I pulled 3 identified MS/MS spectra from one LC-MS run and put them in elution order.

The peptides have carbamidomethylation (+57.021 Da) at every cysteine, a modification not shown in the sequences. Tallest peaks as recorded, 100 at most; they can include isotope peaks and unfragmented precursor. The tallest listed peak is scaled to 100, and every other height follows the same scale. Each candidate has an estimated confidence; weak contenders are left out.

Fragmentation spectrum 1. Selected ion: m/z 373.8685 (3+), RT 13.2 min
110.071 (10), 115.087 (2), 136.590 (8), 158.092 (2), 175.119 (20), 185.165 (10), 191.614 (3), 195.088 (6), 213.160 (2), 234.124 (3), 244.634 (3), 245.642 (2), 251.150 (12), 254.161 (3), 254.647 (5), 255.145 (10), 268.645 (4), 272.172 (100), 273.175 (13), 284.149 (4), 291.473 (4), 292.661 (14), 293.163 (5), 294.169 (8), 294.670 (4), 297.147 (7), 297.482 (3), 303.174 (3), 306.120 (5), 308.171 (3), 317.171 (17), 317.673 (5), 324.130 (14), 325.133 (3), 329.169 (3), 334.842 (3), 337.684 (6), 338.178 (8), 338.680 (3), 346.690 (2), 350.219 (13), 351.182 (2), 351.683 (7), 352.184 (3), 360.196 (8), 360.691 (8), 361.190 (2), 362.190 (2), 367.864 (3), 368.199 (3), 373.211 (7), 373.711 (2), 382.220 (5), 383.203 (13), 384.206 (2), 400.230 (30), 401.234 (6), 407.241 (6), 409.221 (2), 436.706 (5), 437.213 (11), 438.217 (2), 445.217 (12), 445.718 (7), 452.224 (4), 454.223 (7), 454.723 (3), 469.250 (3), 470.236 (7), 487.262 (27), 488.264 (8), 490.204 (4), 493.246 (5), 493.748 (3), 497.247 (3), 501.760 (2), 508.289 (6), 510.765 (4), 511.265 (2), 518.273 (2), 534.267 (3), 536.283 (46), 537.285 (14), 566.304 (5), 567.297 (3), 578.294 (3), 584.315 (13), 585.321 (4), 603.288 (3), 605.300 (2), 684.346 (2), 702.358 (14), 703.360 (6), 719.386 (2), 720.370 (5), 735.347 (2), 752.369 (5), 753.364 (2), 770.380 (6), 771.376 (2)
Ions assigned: 175.119 = y1 | 272.172 = y2 | 136.590 = y2++ | 400.230 = y3 | 487.262 = y4 | 584.315 = y5 | 292.661 = y5++ | 770.380 = y7 | 454.223 = y8++ | 510.765 = y9++ | 213.160 = b2 | 350.219 = b3 | 407.241 = b4 | 536.283 = b5 | 268.645 = b5++ | 317.171 = b6++ | 720.370 = b7 | 360.691 = b7++ | 158.092 = y1-NH3 | 254.161 = y2-H2O | 255.145 = y2-NH3 | 382.220 = y3-H2O | 383.203 = y3-NH3 | 469.250 = y4-H2O | 470.236 = y4-NH3 | 566.304 = y5-H2O | 284.149 = y5-NH3++ | 752.369 = y7-H2O | 445.217 = y8-H2O++ | 501.760 = y9-H2O++ | 518.273 = b5-H2O | 702.358 = b7-H2O | 351.683 = b7-H2O++ | 185.165 = a2 | 508.289 = a5 | 367.864 = prec-H2O+++ | 195.088 = int. HG | 251.150 = int. LH | 306.120 = int. HGE-H2O | 308.171 = int. LHG | 324.130 = int. HGE | 437.213 = int. LHGE | 110.071 = immonium H | 273.175 = y2 M+1 | 293.163 = y5++ M+1 | 317.673 = b6++ M+1 | 325.133 = int. HGE M+1 | 352.184 = b7-H2O++ M+1 | 361.190 = b7++ M+1 | 368.199 = prec-H2O+++ M+1 | 384.206 = y3-NH3 M+1 | 401.234 = y3 M+1 | 438.217 = int. LHGE M+1 | 445.718 = y8-H2O++ M+1 | 454.723 = y8++ M+1 | 488.264 = y4 M+1 | 511.265 = y9++ M+1 | 537.285 = b5 M+1 | 585.321 = y5 M+1 | 703.360 = b7-H2O M+1 | 771.376 = y7 M+1
Top candidate: VLHGEPSQPR
ID confidence: firm, 99%
Other candidates: none close
Explained intensity: 81%
Backbone bonds with an ion: 9 of 9

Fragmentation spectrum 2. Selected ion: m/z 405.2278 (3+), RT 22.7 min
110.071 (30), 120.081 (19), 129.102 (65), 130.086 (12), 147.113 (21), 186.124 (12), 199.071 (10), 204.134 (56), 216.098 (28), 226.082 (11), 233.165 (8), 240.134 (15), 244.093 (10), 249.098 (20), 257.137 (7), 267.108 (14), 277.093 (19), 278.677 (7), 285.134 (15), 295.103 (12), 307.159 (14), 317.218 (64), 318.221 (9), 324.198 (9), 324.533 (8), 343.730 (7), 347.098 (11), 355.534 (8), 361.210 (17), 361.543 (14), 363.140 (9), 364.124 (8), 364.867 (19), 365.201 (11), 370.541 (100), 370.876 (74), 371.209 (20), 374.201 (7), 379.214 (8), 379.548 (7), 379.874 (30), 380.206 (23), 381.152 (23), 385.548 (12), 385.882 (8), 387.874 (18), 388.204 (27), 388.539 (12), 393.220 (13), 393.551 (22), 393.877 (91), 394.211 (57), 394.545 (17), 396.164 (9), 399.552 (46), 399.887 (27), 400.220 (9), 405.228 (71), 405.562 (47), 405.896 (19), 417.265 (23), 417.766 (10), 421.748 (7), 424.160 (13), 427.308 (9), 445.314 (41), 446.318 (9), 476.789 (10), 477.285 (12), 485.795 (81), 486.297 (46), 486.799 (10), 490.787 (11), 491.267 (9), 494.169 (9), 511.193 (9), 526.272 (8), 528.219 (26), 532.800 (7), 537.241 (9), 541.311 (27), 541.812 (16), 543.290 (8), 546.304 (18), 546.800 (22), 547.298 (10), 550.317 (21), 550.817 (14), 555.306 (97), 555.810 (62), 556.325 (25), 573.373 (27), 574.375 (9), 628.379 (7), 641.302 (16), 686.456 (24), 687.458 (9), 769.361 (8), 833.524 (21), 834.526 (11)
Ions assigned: 147.113 = y1 | 204.134 = y2 | 317.218 = y3 | 445.314 = y4 | 573.373 = y5 | 686.456 = y6 | 343.730 = y6++ | 833.524 = y7 | 417.265 = y7++ | 485.795 = y8++ | 324.198 = y8+++ | 550.317 = y9++ | 244.093 = b2 | 381.152 = b3 | 528.219 = b4 | 641.302 = b5 | 769.361 = b6 | 129.102 = y1-H2O | 130.086 = y1-NH3 | 186.124 = y2-H2O | 278.677 = y5-NH3++ | 477.285 = y8-NH3++ | 541.311 = y9-H2O++ | 226.082 = b2-H2O | 363.140 = b3-H2O | 364.124 = b3-NH3 | 511.193 = b4-NH3 | 216.098 = a2 | 399.552 = prec-NH3+++ | 405.228 = prec+++ | 249.098 = int. EH-H2O | 267.108 = int. EH | 285.134 = int. HF | 110.071 = immonium H | 120.081 = immonium F | 318.221 = y3 M+1 | 324.533 = y8+++ M+1 | 399.887 = prec-NH3+++ M+1 | 400.220 = prec-NH3+++ M+2 | 405.562 = prec+++ M+1 | 405.896 = prec+++ M+2 | 417.766 = y7++ M+1 | 446.318 = y4 M+1 | 486.297 = y8++ M+1 | 486.799 = y8++ M+2 | 541.812 = y9-H2O++ M+1 | 550.817 = y9++ M+1 | 574.375 = y5 M+1 | 687.458 = y6 M+1 | 834.526 = y7 M+1
Top candidate: NEHFLQKLGK
ID confidence: firm, 99%
Other candidates: none close
Explained intensity: 52%
Backbone bonds with an ion: 9 of 9

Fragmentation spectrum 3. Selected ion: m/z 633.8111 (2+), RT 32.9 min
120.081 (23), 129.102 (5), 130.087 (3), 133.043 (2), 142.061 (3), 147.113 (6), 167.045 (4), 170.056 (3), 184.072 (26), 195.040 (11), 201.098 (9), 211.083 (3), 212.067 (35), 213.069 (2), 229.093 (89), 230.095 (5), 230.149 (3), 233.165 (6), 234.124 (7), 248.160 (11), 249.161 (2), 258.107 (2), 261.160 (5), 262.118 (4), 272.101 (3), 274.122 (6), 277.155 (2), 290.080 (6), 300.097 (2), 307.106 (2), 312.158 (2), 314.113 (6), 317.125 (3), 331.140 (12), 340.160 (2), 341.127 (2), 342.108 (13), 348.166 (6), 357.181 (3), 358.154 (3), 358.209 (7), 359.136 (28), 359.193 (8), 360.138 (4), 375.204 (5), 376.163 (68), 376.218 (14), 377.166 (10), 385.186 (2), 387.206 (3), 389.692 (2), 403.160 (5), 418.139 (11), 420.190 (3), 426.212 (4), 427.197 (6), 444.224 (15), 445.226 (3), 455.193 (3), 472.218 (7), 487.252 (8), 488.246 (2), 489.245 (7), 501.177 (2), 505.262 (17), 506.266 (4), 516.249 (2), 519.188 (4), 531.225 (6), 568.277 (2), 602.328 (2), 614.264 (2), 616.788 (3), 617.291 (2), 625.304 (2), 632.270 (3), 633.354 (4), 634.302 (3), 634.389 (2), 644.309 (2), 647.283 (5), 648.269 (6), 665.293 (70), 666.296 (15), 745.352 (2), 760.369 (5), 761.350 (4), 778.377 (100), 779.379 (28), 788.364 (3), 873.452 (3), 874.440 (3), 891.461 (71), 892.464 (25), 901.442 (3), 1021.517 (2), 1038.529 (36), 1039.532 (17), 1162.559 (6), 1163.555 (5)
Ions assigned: 147.113 = y1 | 248.160 = y2 | 376.218 = y3 | 505.262 = y4 | 665.293 = y5 | 778.377 = y6 | 389.692 = y6++ | 891.461 = y7 | 1038.529 = y8 | 229.093 = b2 | 376.163 = b3 | 489.245 = b4 | 602.328 = b5 | 129.102 = y1-H2O | 130.087 = y1-NH3 | 230.149 = y2-H2O | 358.209 = y3-H2O | 359.193 = y3-NH3 | 487.252 = y4-H2O | 647.283 = y5-H2O | 648.269 = y5-NH3 | 760.369 = y6-H2O | 761.350 = y6-NH3 | 873.452 = y7-H2O | 874.440 = y7-NH3 | 568.277 = y9-NH3++ | 211.083 = b2-H2O | 212.067 = b2-NH3 | 358.154 = b3-H2O | 359.136 = b3-NH3 | 472.218 = b4-NH3 | 201.098 = a2 | 348.166 = a3 | 233.165 = int. FL-CO | 234.124 = int. NF-CO | 258.107 = int. EQ | 261.160 = int. FL | 262.118 = int. NF | 274.122 = int. LC | 290.080 = int. CE | 375.204 = int. NFL | 387.206 = int. LLC | 418.139 = int. CEQ | 516.249 = int. LLCE | 519.188 = int. CEQT | 531.225 = int. LCEQ | 120.081 = immonium F | 133.043 = immonium C(cam) | 213.069 = b2-NH3 M+1 | 230.095 = b2 M+1 | 360.138 = b3-NH3 M+1 | 377.166 = b3 M+1 | 506.266 = y4 M+1 | 666.296 = y5 M+1 | 779.379 = y6 M+1 | 892.464 = y7 M+1 | 1039.532 = y8 M+1
Top candidate: NNFLLCEQTK
ID confidence: firm, 99%
Other candidates: none close
Explained intensity: 82%
Backbone bonds with an ion: 8 of 9

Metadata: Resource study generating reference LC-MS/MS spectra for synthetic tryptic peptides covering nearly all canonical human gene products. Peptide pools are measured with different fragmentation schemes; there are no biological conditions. Conditions of this sample: run type: standard. Fragmentation type: HCD. The peptides are synthetic standards.